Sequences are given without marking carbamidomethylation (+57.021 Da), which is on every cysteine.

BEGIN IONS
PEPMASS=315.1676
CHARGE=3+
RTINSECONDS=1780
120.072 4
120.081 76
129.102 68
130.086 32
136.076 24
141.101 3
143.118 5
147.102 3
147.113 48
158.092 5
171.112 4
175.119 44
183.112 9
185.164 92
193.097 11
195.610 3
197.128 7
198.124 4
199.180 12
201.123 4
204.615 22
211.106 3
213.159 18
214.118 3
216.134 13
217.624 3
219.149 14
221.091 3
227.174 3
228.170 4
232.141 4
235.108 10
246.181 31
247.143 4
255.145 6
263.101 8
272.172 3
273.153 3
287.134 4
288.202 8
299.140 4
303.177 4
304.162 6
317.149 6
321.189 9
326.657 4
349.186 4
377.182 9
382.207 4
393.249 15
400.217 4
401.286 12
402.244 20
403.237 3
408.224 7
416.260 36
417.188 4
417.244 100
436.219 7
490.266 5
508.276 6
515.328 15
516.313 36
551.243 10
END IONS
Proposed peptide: SKGYDFVK
Confidence: 99%
PTMs: none
Elemental formula: C44H66N10O13
Calculated monoisotopic mass: 942.4811 Da
Error: -0.1 ppm
Explained intensity: 39%
Source protein: Proteasome subunit beta (AXG93_4773s1480, A0A176WJY4)
Protein positions: 241-248
Species: Marchantia polymorpha
Neutral mass: 942.481 Da
Fragment matches: 120.081 imm. F; 129.102 y1-H2O; 130.086 y1-NH3; 136.076 imm. Y; 147.113 y1; 197.128 y3²⁺; 198.124 b2-H2O; 216.134 b2; 228.170 y2-H2O; 246.181 y2; 255.145 b3-H2O; 273.153 b3; 349.186 KGY internal; 393.249 y3; 408.224 a4; 436.219 b4; 490.266 y4-H2O; 508.276 y4; 551.243 b5

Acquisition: Species sampled: Marchantia polymorpha. The digest was prepared with trypsin. Fragmentation was carried out by HCD, with Q Exactive Plus as the instrument.